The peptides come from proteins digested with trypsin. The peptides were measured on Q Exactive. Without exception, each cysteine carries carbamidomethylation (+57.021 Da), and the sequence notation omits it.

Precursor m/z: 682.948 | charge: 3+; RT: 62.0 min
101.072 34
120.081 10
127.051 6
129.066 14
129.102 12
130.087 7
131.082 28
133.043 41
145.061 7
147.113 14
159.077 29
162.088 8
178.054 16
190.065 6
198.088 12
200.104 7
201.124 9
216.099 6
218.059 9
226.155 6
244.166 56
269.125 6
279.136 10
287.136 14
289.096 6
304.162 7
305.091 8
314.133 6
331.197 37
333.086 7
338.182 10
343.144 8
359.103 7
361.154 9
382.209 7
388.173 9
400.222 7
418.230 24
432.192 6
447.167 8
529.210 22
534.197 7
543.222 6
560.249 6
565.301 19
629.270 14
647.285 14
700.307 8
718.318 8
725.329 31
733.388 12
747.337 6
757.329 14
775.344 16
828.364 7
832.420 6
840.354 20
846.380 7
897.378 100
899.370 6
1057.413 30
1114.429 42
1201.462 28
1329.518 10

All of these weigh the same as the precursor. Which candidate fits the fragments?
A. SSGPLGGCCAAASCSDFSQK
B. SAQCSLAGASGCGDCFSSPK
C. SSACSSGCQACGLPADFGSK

B

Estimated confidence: confident
Peak identities:
897.38,y8
244.17,y2
1114.43,y10
133.04,imm(C(cam))
331.20,y3
101.07,imm(Q)
725.33,y6
1057.41,y9
159.08,b2
131.08,a2
1201.46,y11
418.23,y4
529.21,y9^2+
840.35,y7
565.30,y5
775.34,b8
647.29,b6
129.07,internal AG
287.14,b3
147.11,y1
757.33,y15^2+
629.27,b6-H2O
129.10,y1-H2O
198.09,internal GAS-H2O
120.08,imm(F)
1329.52,y13
218.06,internal GC
361.15,internal CSL
201.12,internal SL
305.09,internal SGC
343.14,internal CSL-H2O
700.31,b7-H2O
447.17,b4
718.32,b7
846.38,b9
200.10,internal AQ
130.09,y1-NH3
145.06,internal SG
333.09,internal CGD
400.22,y4-H2O
534.20,b5
828.36,b9-H2O
127.05,internal SG-H2O
216.10,internal GAS
226.16,y2-H2O
432.19,internal CSLA
190.07,internal GC-CO
289.10,internal QC
269.13,b3-H2O